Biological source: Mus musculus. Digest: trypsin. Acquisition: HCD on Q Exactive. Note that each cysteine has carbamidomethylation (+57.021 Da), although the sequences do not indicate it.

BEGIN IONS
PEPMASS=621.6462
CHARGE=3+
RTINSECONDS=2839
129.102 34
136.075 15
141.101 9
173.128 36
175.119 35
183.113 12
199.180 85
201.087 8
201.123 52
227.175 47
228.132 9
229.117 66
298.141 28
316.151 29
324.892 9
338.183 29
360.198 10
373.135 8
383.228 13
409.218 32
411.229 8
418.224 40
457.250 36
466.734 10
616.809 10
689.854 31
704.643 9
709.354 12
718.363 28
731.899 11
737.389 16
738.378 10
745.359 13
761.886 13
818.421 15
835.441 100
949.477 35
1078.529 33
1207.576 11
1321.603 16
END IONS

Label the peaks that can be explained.
y1 +R (175.12), y2 +Y (338.18), y3 +A (409.22), y5 +SK[GG] (738.38), y6 +P (835.44), y6++ (418.22), y7 +N (949.48), y8 +E (1078.53), y9 +E (1207.58), y10 +N (1321.60), b2 +ID (229.12), b3 +S (316.15), y6-NH3 (818.42), y7-NH3++ (466.73), b3-H2O (298.14), b4-H2O (411.23), a2 (201.12), LL-CO internal (199.18), LL internal (227.18), LN internal (228.13), NEE internal (373.14), imm(Y) (136.08)

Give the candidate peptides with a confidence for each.
- IDSLLNEENPSK[GG]AYR | 99%

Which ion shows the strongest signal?
Peak at m/z 835.441, assigned y6: the last 6 residues (PSKAYR), charge 1+.

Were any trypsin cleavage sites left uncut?
The peptide contains none.

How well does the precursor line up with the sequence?
m/z calculated: 621.6463. Resulting error: -0.1 ppm.